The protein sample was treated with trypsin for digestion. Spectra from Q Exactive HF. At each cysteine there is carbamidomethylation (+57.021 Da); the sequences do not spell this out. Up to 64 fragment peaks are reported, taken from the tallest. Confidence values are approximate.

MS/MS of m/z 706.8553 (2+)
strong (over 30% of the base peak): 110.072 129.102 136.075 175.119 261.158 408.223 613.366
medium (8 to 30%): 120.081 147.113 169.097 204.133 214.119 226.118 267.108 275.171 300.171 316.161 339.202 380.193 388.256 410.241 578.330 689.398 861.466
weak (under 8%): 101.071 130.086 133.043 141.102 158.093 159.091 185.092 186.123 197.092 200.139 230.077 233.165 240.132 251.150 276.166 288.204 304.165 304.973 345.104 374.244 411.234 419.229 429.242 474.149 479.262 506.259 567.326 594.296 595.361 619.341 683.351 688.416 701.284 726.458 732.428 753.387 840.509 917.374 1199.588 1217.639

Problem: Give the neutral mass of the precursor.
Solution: Neutral mass = 2 × (m/z − 1.00728) = 1411.696 Da.

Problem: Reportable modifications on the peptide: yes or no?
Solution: No modification to report.

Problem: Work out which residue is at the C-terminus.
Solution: Lysine, written K.

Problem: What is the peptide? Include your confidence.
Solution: VNDDENIPQLAGK (99%)

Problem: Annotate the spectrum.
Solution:
ion	m/z
immonium Q	101.071
y1-H2O+	129.102
y1-NH3+	130.086
y1+	147.113
a2+	186.123
b2-NH3+	197.092
y2+	204.133
b2+	214.119
y3+	275.171
internal IPQ	339.202
internal NDD	345.104
y4+	388.256
internal PQLA	410.241
internal NDDE	474.149
y6+	613.366
y7+	726.458
y11+	1199.588

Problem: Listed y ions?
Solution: y1, y2, y3, y4, y6, y7 and y11.

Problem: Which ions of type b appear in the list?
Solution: b2.